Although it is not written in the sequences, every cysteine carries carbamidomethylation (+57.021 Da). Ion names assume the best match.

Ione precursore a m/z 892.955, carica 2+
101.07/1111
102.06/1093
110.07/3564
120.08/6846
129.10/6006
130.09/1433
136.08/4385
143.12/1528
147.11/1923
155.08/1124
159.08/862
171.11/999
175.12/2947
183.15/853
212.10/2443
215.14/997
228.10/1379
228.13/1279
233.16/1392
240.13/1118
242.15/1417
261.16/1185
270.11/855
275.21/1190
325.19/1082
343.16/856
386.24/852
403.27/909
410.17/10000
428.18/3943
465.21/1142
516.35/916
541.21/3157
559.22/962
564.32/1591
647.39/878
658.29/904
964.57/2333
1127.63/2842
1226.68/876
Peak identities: 410.17 = b5-18 | 120.08 = imm(F) | 129.10 = y1-18 | 136.08 = imm(Y) | 428.18 = b5 | 541.21 = b6-18 | 1127.63 = y9 | 964.57 = y8 | 147.11 = y1 | 564.32 = y9(2+) | 143.12 = int GL-28 | 130.09 = y1-17 | 242.15 = int LQ | 233.16 = int LF-28 | 275.21 = y2 | 261.16 = int LF | 155.08 = a2 | 101.07 = imm(Q) | 171.11 = int GL | 559.22 = b6 | 516.35 = y4 | 403.27 = y3 | 658.29 = b7 | 647.39 = y5 | 1226.68 = y10 | 159.08 = int AS | 270.11 = b3 | 386.24 = y3-17
Putative IDs:
1) (pyro)-QASGTMVYGLFMLQKK | 99%
Modified residues: cyclisation to pyroglutamate on the N-terminus
Chemical formula: C81H129N19O22S2
Calculated monoisotopic mass: 1783.9001 Da
Explained intensity: 77%
Cleavages seen: 10 of 15
Protein: Myeloid cell nuclear differentiation antigen (MNDA, P41218)
Measured neutral mass: 1783.895 Da
Order not fixed by the main ion series: Q1-S3, G4-T5, G9-F11

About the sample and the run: Material from Homo sapiens was analysed. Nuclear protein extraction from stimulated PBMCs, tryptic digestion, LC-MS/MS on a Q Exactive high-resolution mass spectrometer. Sample conditions: material: peripheral blood mononuclear cells; treatment: inflammatory stimulation; extract: nuclear proteins; method: Q Exactive LC-MS/MS. The protease here was trypsin. Fragmentation was carried out by HCD.